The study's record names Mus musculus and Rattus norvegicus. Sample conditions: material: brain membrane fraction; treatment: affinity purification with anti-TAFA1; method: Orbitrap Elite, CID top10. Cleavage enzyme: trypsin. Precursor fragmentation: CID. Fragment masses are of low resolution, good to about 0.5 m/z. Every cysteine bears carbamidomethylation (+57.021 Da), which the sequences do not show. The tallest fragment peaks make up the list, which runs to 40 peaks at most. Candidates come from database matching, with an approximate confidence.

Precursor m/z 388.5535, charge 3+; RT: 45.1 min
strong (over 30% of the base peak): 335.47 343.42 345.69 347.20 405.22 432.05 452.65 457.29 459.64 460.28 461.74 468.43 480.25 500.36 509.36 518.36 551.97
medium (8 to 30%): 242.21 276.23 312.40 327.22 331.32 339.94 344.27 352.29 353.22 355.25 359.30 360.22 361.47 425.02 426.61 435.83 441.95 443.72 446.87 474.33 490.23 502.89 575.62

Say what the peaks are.
b3 242.21, y2 276.23, y3 347.20, b4 355.25, y7(2+) 405.22, y4 460.28, y8(2+) 461.74, y9(2+) 518.36

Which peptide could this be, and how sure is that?
GAILTTM(+15.99)LATR
Chance of being right: 0.99
Other possibilities: none in contention

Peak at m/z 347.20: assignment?
The signal at m/z 347.20 corresponds to y3, namely the last 3 residues (ATR), charge 1+.